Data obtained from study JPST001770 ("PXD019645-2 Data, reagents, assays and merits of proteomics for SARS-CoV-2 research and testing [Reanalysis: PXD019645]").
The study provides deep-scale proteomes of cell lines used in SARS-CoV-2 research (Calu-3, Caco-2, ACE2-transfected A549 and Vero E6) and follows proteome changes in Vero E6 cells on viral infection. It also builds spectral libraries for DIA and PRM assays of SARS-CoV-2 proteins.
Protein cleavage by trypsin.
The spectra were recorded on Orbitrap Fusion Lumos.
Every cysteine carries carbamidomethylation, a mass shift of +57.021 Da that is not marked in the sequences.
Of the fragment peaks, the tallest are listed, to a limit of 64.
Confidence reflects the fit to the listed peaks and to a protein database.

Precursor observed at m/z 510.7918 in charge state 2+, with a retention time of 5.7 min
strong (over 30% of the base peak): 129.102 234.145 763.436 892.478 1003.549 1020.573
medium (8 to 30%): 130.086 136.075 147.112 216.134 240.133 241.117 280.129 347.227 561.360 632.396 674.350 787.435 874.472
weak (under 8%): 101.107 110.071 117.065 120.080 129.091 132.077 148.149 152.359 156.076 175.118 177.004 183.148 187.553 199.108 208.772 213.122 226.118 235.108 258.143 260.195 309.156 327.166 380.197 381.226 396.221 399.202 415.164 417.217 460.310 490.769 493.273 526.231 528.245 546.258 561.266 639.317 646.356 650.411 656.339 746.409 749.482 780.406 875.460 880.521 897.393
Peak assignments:
147.11  y1+
234.15  y2+
347.23  y3+
460.31  y4+
561.36  y5+
632.40  y6+
763.44  y7+
892.48  y8+
258.14  b2+
561.27  b5+
674.35  b6+
787.44  b7+
874.47  b8+
129.10  y1-H2O+
130.09  y1-NH3+
216.13  y2-H2O+
746.41  y7-NH3+
875.46  y8-NH3+
240.13  b2-H2O+
241.12  b2-NH3+
656.34  b6-H2O+
101.11  a1+
646.36  a6+
1020.57  parent+
417.22  internal-MATI
Likeliest peptide: KEMATILSK
P(correct): 99%
Elemental formula: C44H81N11O14S
Calculated mass: 1019.5685 Da
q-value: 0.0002
Precursor neutral mass: 1019.569 Da
Order taken from the database: none